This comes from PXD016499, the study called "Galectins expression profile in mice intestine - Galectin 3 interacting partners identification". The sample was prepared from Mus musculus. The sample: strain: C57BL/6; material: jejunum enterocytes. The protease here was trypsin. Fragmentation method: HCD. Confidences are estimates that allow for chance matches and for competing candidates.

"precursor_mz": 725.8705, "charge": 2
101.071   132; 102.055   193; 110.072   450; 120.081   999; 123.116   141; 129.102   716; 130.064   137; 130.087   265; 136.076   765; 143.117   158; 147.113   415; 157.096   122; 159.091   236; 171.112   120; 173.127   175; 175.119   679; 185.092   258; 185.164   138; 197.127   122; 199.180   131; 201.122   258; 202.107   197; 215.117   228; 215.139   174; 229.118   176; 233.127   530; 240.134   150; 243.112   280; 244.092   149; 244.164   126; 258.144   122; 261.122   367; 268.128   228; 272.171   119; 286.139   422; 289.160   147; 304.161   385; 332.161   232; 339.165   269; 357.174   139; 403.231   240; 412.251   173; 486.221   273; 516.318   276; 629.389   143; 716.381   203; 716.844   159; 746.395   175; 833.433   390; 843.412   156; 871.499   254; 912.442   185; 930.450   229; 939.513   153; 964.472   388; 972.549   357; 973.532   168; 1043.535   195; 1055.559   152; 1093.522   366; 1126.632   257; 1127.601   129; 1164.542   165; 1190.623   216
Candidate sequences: {"(+42.01)-AFAM(+15.99)TNQILVER": "80%"}
Precursor neutral mass: 1449.726 Da
Peak assignments:
Imm-Q	101.071
Imm-E	102.055
Imm-F	120.081
y1	175.119
a2	233.127
b2-H2O	243.112
b2	261.122
y2	304.161
b3	332.161
y3	403.231
y4	516.318
y7	871.499
y8	972.549
y10	1190.623